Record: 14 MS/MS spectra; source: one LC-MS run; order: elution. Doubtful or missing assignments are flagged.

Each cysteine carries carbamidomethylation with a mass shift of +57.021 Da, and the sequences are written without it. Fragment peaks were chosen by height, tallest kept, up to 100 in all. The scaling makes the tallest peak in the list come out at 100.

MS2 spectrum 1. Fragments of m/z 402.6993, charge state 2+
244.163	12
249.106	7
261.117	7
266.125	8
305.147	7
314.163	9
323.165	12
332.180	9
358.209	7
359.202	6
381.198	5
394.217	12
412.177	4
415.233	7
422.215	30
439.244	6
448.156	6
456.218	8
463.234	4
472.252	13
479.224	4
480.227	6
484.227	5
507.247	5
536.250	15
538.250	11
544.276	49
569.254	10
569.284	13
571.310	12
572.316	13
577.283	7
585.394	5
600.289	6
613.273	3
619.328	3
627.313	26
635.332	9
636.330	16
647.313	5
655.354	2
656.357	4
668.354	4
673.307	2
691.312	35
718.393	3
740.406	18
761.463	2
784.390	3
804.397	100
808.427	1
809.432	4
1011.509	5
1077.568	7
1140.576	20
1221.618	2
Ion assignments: {"y2": 244.163, "y3": 358.209, "y5": 544.276, "y6-CH4SO": 627.313, "y6-H2O": 673.307, "y6": 691.312, "precursor": 804.397}
Call: IM[Oxidation]ADNPK
Confidence: 98%
Next best: none
PTMs: oxidation on M2; Elemental formula: C33H57N9O12S; Backbone bonds with an ion: 4 of 6; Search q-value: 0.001

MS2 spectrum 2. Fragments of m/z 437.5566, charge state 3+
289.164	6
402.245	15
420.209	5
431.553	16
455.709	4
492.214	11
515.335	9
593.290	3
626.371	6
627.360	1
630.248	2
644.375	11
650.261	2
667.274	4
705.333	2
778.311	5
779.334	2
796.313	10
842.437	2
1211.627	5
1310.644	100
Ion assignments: {"y2": 289.164, "y3": 402.245, "precursor-H2O^3+": 431.553, "y4": 515.335, "y5-H2O": 626.371, "y5": 644.375, "b5-NH3": 650.261, "b5": 667.274, "b6-H2O": 778.311, "b6": 796.313, "precursor": 1310.644}
Call: EDRHEELLNR
Confidence: 90%
Next best: none
PTMs: none; Elemental formula: C53H87N19O20; Backbone bonds with an ion: 4 of 9; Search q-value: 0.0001

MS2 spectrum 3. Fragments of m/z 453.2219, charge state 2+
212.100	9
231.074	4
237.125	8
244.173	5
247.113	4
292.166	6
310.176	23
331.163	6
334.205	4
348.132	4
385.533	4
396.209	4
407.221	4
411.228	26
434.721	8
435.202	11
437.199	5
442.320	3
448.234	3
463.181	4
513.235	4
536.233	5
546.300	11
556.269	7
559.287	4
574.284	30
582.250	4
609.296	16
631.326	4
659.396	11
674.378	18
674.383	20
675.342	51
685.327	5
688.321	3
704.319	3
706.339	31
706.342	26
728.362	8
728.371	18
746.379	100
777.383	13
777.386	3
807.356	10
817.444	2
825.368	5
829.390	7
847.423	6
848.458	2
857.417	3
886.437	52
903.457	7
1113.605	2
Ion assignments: {"y3": 407.221, "y5": 609.296, "y6-H2O": 688.321, "y6": 706.342, "y7": 777.383}
Call: GAAPSDYPK
Confidence: 90%
Next best: none
PTMs: none; Elemental formula: C40H60N10O14; Backbone bonds with an ion: 4 of 8; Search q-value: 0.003

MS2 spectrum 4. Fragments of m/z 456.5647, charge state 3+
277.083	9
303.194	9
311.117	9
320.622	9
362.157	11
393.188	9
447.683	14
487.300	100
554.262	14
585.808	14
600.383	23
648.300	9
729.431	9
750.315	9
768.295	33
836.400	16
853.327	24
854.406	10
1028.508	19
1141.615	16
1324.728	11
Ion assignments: {"int. M[Oxidation]E": 277.083, "b5-H2O^2+": 311.117, "y4": 487.300, "y9-NH3^2+": 554.262, "y5": 600.383, "y6": 729.431, "b6": 768.295}
Call: DKM[Oxidation]TM[Oxidation]EIAIQR
Confidence: 90%
Next best: none
PTMs: oxidation on M3 and oxidation on M5; Elemental formula: C55H98N16O20S2; Backbone bonds with an ion: 3 of 10; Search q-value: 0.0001

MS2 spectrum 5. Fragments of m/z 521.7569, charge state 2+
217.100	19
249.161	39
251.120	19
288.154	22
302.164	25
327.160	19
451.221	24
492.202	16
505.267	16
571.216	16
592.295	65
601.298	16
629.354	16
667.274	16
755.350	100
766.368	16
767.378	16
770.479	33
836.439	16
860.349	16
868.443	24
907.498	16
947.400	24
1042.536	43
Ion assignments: {"b3": 288.154, "b4": 451.221, "y5": 505.267, "y6": 592.295, "y7": 755.350, "y8": 868.443}
Call: SSLYSSDVGK
Confidence: 90%
Next best: none
PTMs: none; Elemental formula: C44H71N11O18; Backbone bonds with an ion: 4 of 9; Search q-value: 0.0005; Protein: 2-oxoadipate dehydrogenase complex component E1 (dhtkd1, Q6P286)

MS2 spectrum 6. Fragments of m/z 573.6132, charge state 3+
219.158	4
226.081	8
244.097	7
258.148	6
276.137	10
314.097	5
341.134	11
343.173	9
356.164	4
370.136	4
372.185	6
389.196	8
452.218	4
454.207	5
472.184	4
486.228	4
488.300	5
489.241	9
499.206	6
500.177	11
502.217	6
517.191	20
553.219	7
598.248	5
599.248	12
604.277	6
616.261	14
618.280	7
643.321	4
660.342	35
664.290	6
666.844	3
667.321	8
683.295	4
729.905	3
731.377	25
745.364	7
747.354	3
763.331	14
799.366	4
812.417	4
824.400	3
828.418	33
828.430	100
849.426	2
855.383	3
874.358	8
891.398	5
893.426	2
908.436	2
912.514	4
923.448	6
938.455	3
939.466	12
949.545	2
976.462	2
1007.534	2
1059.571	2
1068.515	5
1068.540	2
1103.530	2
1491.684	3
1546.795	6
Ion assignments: {"y2-NH3": 258.148, "b4-H2O": 370.136, "y3-NH3": 372.185, "b5": 517.191, "b6-H2O": 598.248, "b6": 616.261, "y6-NH3": 643.321, "y6": 660.342, "y7": 731.377, "b7": 763.331, "y8": 828.418, "b8-NH3": 874.358, "b8": 891.398, "y9-H2O": 938.455, "y9-NH3": 939.466, "y10": 1103.530}
Call: SGENEVFQPAGDVNQK
Confidence: 90%
Next best: none
PTMs: none; Elemental formula: C72H111N21O28; Backbone bonds with an ion: 6 of 15; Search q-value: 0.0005

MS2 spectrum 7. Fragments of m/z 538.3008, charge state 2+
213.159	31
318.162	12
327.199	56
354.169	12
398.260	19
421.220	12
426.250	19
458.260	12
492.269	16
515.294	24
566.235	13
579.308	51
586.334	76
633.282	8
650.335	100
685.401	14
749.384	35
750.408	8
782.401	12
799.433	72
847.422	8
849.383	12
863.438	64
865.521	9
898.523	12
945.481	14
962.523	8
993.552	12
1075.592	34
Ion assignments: {"b2": 213.159, "b3": 327.199, "y4": 492.269, "y5-CH4SO": 515.294, "y6": 650.335, "y7-CH4SO": 685.401, "y7": 749.384, "y8": 863.438, "y9-NH3": 945.481, "y9": 962.523, "precursor": 1075.592}
Call: IVNVASIM[Oxidation]GR
Confidence: 99%
Next best: none
PTMs: oxidation on M8; Elemental formula: C45H82N14O14S; Backbone bonds with an ion: 5 of 9; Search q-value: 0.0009; Protein: Uncharacterized protein LOC399015 isoform X1 (rdh16.2.L, A0A8J0UBR8)

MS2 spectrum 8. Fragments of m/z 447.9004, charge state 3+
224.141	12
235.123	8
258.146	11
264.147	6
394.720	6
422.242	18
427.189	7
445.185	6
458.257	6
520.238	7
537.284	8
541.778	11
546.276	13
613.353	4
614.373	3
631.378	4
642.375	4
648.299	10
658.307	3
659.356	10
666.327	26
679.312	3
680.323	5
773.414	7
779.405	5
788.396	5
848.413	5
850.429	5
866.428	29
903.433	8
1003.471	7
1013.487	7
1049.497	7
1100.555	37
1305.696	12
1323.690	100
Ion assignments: {"b2-H2O": 224.141, "y2-NH3": 258.146, "y3": 422.242, "b4-H2O": 458.257, "y4-NH3": 520.238, "y9-H2O^2+": 541.778, "b5-NH3": 546.276, "y5-H2O": 648.299, "b6-NH3": 659.356, "int. PHSLED": 679.312, "y6": 779.405, "b7-NH3": 788.396, "y7-H2O": 848.413, "y7": 866.428, "b8-NH3": 903.433, "y8": 1003.471, "b9-H2O": 1049.497, "y9": 1100.555}
Call: QLPHSLEDFQK
Confidence: 99%
Next best: none
PTMs: none; Elemental formula: C60H92N16O19; Backbone bonds with an ion: 5 of 10; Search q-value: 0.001; Protein: 3-hydroxyacyl-CoA dehydrogenase type-2 (XELAEV_18041726mg, A0A974C2R4)

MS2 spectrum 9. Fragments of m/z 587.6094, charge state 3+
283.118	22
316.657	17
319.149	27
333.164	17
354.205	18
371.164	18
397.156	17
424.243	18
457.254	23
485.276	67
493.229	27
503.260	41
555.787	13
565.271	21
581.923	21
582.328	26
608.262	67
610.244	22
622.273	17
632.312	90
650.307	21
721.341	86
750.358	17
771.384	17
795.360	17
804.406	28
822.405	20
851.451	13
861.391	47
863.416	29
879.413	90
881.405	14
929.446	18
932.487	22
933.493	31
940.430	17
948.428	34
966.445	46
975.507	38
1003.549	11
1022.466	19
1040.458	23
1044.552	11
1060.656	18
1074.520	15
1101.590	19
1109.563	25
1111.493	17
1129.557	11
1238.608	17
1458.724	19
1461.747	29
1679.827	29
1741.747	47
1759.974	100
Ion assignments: {"b6^2+": 316.657, "b5": 485.276, "y3": 493.229, "y4": 608.262, "b6": 632.312, "y5": 721.341, "y7-H2O": 861.391, "y7": 879.413, "y8-H2O": 948.428, "y8": 966.445, "b10-H2O": 1022.466, "y9-H2O": 1111.493}
Call: KGADIM[Oxidation]YSGTIDCWK
Confidence: 99%
Next best: none
PTMs: oxidation on M6; Elemental formula: C76H117N19O25S2; Backbone bonds with an ion: 7 of 14; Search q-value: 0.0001; Protein: ADP/ATP translocase (slc25a5.L, Q9I9M9)

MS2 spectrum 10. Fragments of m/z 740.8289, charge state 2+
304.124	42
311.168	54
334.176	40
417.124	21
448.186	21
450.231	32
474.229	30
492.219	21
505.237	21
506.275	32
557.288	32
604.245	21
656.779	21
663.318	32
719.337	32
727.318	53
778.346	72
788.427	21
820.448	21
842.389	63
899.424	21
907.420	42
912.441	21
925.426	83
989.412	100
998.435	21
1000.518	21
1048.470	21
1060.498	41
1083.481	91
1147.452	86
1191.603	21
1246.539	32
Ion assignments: {"b3": 334.176, "b5-H2O": 474.229, "y6": 727.318, "y8": 989.412, "y10-CH4SO": 1083.481, "y11-CH4SO": 1246.539}
Call: GLYSAFDCTATM[Oxidation]K
Confidence: 90%
Next best: none
PTMs: oxidation on M12; Elemental formula: C63H97N15O22S2; Backbone bonds with an ion: 3 of 12; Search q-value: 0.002

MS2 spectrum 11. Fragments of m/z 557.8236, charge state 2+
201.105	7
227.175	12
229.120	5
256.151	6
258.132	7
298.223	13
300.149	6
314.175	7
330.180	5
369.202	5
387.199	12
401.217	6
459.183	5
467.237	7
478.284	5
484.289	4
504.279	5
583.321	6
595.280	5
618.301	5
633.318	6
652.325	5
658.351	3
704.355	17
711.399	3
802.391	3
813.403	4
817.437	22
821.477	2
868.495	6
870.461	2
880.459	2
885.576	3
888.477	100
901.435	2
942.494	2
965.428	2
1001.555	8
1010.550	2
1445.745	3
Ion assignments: {"b2": 227.175, "int. EV": 229.120, "int. LAE": 314.175, "y4": 504.279, "y5": 633.318, "y6": 704.355, "y7": 817.437, "b8-H2O": 821.477, "y8-H2O": 870.461, "y8": 888.477, "y9": 1001.555}
Call: IIALAEVEEK
Confidence: 99%
Next best: none
PTMs: none; Elemental formula: C50H87N11O17; Backbone bonds with an ion: 6 of 9; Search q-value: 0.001

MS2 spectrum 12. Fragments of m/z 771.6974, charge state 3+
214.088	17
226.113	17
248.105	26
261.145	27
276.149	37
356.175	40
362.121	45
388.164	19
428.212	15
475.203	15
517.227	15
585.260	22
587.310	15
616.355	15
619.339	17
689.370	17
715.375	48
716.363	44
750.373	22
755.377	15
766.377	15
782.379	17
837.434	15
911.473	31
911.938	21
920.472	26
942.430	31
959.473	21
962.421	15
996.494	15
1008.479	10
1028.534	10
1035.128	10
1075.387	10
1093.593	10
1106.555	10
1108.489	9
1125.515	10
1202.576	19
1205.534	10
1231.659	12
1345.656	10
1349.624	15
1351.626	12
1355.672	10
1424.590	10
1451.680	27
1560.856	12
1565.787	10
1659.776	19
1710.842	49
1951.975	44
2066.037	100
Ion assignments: {"b3": 362.121, "b4": 475.203, "b5-H2O": 585.260, "y6": 715.375, "y13^2+": 782.379, "y8-NH3": 942.430, "y10": 1202.576, "y11": 1349.624, "y14": 1710.842, "y16": 1951.975, "y17": 2066.037}
Call: SCNIQFLTFKDEDPEEVNK
Confidence: 90%
Next best: none
PTMs: only the fixed ones; Elemental formula: C100H153N25O36S; Backbone bonds with an ion: 8 of 18; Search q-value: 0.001

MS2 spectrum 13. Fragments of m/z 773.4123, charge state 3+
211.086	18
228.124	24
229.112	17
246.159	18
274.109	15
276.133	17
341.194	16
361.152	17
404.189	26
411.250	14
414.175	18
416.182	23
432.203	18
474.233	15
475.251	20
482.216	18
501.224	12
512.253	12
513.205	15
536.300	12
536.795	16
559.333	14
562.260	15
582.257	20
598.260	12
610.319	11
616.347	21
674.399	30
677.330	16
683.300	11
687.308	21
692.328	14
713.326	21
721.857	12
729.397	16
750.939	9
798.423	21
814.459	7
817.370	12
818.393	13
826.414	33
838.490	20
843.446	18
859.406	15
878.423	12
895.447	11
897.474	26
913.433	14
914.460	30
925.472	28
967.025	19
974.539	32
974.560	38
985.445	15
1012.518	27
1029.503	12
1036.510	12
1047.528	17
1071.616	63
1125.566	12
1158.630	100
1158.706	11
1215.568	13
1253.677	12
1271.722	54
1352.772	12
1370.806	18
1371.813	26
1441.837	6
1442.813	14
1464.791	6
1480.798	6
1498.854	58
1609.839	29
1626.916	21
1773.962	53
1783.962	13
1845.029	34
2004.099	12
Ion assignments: {"int. DSA": 274.109, "b5": 474.233, "y9^2+": 536.300, "y6": 674.399, "b7": 692.328, "b9-H2O": 859.406, "y8": 974.539, "b11-H2O": 1029.503, "b11": 1047.528, "y9": 1071.616, "y10": 1158.630, "y11-H2O": 1253.677, "y11": 1271.722, "y12-H2O": 1352.772, "y12": 1370.806, "y12 isotope": 1371.813, "y13": 1441.837, "y14-H2O": 1480.798, "y14": 1498.854, "y15-NH3": 1609.839, "y15": 1626.916, "y16": 1773.962, "y17": 1845.029}
Call: LDSASAFQGAVISPHYDSLLVK
Confidence: 90%
Next best: none
PTMs: none; Elemental formula: C105H164N26O33; Backbone bonds with an ion: 11 of 21; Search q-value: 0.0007

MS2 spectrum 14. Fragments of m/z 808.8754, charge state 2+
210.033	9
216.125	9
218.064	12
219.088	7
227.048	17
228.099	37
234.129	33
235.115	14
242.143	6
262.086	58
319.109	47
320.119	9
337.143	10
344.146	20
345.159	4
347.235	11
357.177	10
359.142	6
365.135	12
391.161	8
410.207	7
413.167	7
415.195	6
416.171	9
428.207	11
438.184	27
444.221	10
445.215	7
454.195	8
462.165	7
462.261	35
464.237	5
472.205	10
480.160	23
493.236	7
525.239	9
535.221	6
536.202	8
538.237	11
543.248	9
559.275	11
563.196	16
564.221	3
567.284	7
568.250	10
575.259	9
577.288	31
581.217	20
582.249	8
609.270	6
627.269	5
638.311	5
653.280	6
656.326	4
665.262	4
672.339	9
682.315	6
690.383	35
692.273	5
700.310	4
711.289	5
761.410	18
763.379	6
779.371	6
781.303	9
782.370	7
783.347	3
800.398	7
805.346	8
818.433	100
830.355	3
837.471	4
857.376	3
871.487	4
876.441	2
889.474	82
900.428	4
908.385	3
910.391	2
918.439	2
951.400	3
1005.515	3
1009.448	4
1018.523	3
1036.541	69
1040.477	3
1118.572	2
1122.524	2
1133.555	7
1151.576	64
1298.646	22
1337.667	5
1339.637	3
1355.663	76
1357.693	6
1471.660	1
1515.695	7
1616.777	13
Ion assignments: {"int. CG": 218.064, "b2": 262.086, "b3": 319.109, "int. LDD": 344.146, "y3": 347.235, "int. CGF": 365.135, "y4": 462.261, "int. CGFD": 480.160, "y5-H2O": 559.275, "b5-H2O": 563.196, "y11-H2O^2+": 567.284, "y5": 577.288, "b5": 581.217, "y6": 690.383, "y7": 761.410, "b7-H2O": 781.303, "y8": 818.433, "y9": 889.474, "y10-H2O": 1018.523, "y10": 1036.541, "b10": 1040.477, "y11-H2O": 1133.555, "y11": 1151.576, "y12": 1298.646, "y13-H2O": 1337.667, "y13": 1355.663, "y14": 1515.695}
Call: TCGFDFAGALDDLSK
Confidence: 50%
Next best: TCGFDFAGALDDISK, probability 50%
Mass alone cannot separate the I and L versions.

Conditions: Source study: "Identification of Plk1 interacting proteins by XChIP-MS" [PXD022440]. organism=Xenopus laevis. Sample details: material: chromatin immunoprecipitate from sperm nuclei replicated in egg extract; extract: formaldehyde cross-linked chromatin immunoprecipitation, in-gel tryptic digest. Proteins were subjected to digestion with trypsin. The instrument in this experiment was TripleTOF 4600.